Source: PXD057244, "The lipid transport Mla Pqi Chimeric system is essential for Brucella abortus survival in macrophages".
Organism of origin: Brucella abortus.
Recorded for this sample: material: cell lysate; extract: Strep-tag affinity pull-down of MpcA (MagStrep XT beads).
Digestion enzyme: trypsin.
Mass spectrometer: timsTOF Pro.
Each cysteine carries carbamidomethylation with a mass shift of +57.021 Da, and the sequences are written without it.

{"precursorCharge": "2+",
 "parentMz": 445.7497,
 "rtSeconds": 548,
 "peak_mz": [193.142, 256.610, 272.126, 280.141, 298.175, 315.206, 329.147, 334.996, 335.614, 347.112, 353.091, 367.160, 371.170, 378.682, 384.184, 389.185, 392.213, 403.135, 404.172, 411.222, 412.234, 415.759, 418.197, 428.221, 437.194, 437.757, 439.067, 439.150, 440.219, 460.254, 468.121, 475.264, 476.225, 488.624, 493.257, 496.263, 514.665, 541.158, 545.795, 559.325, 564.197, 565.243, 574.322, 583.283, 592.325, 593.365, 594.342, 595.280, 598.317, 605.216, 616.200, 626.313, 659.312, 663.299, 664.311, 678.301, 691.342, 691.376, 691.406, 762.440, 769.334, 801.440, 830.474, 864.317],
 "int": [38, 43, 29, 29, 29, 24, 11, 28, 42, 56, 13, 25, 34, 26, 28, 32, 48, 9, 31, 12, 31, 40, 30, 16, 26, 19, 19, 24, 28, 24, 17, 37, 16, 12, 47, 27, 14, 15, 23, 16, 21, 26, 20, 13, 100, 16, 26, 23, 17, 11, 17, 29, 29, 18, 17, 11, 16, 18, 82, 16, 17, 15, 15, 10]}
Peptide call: AGAVVTGSTK (0.99)
Modifications: none
Precursor error: -2.3 ppm
Explained intensity: 20%
Backbone bonds with an ion: 5 of 9
From protein: YlxR domain-containing protein (BruAb1_2137, Q57AA1)
Protein positions: 96-105
Stretches of unproven order: A1-G2, G7-K10
Assigned peaks:
392.21  y4
493.26  y5
574.32  y6-18
592.33  y6
691.41  y7
762.44  y8
801.44  y9-18